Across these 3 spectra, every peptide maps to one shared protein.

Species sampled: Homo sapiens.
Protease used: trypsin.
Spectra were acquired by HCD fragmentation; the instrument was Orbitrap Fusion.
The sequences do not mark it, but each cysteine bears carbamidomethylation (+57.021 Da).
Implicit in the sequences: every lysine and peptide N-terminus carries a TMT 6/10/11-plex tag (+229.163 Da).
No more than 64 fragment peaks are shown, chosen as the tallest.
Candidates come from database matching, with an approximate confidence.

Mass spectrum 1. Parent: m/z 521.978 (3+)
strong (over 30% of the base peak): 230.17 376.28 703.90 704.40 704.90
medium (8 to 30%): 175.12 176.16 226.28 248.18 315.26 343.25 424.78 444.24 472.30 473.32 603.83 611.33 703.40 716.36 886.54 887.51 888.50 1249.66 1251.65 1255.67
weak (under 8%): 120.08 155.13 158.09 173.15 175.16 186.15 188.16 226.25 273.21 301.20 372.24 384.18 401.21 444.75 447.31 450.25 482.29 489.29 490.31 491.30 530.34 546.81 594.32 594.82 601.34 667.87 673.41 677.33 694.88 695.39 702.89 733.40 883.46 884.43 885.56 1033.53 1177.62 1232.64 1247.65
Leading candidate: LEEDKDK (confidence 99%)
Fragment ions:
- 230.17: intact tag
- 376.28: y1
- 472.30: b2
- 716.36: b4
- 424.78: y3++
- 343.25: b1
- 611.33: y6++
- 315.26: a1
- 594.82: b6++
- 601.34: b3
- 546.81: y5++
- 482.29: y4++
- 491.30: y2

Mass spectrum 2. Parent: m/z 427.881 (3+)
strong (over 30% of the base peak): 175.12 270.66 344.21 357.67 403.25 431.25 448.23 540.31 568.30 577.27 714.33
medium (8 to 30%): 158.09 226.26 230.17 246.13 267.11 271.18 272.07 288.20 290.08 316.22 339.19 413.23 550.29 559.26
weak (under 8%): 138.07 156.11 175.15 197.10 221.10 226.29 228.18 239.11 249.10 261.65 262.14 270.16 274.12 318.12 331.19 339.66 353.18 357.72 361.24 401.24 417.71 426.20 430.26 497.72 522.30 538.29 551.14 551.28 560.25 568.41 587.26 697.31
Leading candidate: NSHHECIR (confidence 99%)
Fragment ions:
- 577.27: y4
- 431.25: b2
- 540.31: a3
- 568.30: b3
- 357.67: y5++
- 344.21: b1
- 175.12: y1
- 403.25: a2
- 714.33: y5
- 448.23: y3
- 230.17: intact tag
- 267.11: HE internal
- 559.26: y4-H2O
- 413.23: b2-H2O
- 288.20: y2
- 158.09: y1-NH3
- 271.18: y2-NH3
- 316.22: a1
- 290.08: EC internal
- 550.29: b3-H2O
- 246.13: CI-CO internal
- 272.07: EC-H2O internal
- 417.71: b5++
- 353.18: b4++
- 249.10: HE-H2O internal
- 239.11: HE-CO internal
- 426.20: y6++
- 497.72: b6++
- 697.31: y5-NH3
- 274.12: CI internal

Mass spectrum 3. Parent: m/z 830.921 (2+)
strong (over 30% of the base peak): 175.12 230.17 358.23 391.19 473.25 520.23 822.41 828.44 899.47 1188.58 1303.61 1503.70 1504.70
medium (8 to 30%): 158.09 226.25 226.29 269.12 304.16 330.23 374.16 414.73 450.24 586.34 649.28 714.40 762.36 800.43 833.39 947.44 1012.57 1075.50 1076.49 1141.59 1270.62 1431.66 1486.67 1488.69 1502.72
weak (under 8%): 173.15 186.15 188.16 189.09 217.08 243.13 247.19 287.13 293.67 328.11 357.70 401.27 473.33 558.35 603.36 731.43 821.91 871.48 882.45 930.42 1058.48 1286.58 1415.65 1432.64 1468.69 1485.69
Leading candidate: QDLQNALEESER (confidence 99%)
Fragment ions:
- 473.25: b2
- 175.12: y1
- 230.17: intact tag
- 1188.58: y10
- 899.47: b6
- 828.44: b5
- 1303.61: y11
- 391.19: y3
- 520.23: y4
- 358.23: b1
- 822.41: p-NH3++
- 714.40: b4
- 330.23: a1
- 586.34: b3
- 1012.57: b7
- 1141.59: b8
- 947.44: y8
- 1075.50: y9
- 158.09: y1-NH3
- 833.39: y7
- 762.36: y6
- 649.28: y5
- 374.16: y3-NH3
- 304.16: y2
- 1058.48: y9-NH3
- 930.42: y8-NH3
- 217.08: ES internal
- 821.91: p-H2O++
- 871.48: a6
- 189.09: ES-CO internal
- 1286.58: y11-NH3
- 243.13: LE internal
- 287.13: y2-NH3
- 558.35: a3
- 882.45: b6-NH3
- 1468.69: b11-H2O

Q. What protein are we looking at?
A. Ankycorbin (RAI14, Q9P0K7).

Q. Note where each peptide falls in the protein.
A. NSHHECIR (96-103), QDLQNALEESER (537-548), LEEDKDK (876-882).

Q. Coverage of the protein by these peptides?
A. In residues: 27 of 980, or 3%.